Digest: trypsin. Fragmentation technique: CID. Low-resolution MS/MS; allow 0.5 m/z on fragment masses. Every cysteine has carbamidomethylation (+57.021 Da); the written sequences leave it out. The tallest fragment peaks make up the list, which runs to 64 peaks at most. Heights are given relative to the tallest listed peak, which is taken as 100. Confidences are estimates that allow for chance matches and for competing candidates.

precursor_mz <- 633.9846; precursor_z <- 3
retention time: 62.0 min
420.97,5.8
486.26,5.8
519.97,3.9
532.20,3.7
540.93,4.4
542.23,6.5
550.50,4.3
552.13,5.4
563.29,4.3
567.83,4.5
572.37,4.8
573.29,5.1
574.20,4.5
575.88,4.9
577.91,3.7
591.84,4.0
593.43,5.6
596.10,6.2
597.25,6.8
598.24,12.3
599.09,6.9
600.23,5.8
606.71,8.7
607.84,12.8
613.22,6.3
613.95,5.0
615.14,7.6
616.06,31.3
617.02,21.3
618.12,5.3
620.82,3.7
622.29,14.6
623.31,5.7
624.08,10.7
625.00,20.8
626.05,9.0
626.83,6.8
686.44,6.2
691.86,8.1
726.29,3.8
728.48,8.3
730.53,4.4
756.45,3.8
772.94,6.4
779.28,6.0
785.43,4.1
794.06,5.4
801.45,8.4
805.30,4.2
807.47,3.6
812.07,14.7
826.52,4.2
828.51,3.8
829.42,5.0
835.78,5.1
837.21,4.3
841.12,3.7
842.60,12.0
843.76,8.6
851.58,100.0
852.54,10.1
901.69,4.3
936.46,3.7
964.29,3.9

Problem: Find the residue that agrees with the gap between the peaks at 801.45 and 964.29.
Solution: The residue mass of tyrosine (Y) is 163.06, which matches the gap of 162.84.

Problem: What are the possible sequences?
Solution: {"VVDMYKEAYDSIEIPK": "99%"}

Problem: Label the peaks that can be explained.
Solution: y14++ = 851.58; b10++ or b5 = 607.84; y7 = 801.45; y12++ = 728.48; y8 = 964.29

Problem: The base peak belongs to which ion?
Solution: The signal at m/z 851.58 corresponds to y14++, namely the last 14 residues (DMYKEAYDSIEIPK), charge 2+.